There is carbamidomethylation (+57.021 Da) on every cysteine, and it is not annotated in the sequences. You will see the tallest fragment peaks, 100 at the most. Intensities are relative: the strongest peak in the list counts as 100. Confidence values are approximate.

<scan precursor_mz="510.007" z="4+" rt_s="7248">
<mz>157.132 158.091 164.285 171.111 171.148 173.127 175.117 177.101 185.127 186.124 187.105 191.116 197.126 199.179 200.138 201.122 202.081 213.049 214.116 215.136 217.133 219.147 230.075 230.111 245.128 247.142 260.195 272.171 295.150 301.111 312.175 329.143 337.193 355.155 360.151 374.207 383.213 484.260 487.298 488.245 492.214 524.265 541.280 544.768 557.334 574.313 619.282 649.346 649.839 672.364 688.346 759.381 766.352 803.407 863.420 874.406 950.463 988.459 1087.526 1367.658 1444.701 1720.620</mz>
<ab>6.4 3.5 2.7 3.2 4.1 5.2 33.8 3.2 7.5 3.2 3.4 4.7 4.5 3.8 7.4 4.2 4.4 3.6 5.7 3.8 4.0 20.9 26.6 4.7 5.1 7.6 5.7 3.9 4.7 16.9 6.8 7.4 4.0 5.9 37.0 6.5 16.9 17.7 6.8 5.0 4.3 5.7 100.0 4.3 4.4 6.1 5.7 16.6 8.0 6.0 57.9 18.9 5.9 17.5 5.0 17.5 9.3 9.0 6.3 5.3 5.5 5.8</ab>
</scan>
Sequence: SLTSLGDIYVNDAFGTAHR
How sure: very strong, 99%
Explained intensity: 60%
Stretches of unproven order: T3-Y9
Fragment matches: y5 541.280, y6 688.346, y1 175.117, internal ND 230.075, y7 759.381, y4 484.260, y8 874.406, internal NDA 301.111, y3 383.213, b9 950.463, y9 988.459, internal VND 329.143, y2 312.175, y10 1087.526, internal VN 214.116, a2 173.127, y18++++ 488.245, y2-NH3 295.150, internal GTA 230.111, internal LT-H2O 197.126, internal ND-CO 202.081, b2 201.122, internal LT 215.136, y1-NH3 158.091, internal LG 171.111, internal VN-CO 186.124

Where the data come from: Proteins were subjected to digestion with trypsin. Instrument: Q Exactive (fragmentation by HCD).